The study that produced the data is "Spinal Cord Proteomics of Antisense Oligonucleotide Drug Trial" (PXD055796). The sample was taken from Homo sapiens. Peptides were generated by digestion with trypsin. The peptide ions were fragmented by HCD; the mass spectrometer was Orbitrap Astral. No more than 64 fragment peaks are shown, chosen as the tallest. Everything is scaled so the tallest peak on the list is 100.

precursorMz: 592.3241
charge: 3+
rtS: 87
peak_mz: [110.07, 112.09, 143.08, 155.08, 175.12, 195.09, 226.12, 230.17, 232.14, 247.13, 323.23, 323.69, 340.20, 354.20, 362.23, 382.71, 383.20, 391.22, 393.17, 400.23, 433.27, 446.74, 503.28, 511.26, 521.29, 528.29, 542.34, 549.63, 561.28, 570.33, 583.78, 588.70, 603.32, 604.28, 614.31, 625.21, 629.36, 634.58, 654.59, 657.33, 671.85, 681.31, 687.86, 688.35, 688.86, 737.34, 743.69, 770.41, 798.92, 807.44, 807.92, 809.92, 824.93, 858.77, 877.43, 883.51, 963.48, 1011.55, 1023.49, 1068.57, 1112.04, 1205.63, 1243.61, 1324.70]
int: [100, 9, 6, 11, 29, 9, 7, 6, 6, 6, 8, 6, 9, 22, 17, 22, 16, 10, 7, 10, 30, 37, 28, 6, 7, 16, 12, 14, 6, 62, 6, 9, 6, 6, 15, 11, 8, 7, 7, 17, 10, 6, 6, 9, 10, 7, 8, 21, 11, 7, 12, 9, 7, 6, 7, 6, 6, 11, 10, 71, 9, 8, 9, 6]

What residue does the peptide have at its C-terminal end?
R, that is, arginine.

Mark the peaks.
imm(H) 110.07 | imm(R-NH3) 112.09 | y1 175.12 | internal-HG 195.09 | b3++ 354.20 | b4++ 382.71 | y3-NH3 383.20 | y3 400.23 | b1 433.27 | b5++ 446.74 | b6++ 503.28 | y4-NH3 511.26 | y4 528.29 | a2 542.34 | b2 570.33 | y10++ 603.32 | y5 657.33 | y11++ 671.85 | y6 770.41 | y8 1011.55 | y9 1068.57 | y10 1205.63

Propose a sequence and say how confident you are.
[TMTpro]-QHHGQLLEQPQR (prob. 0.99)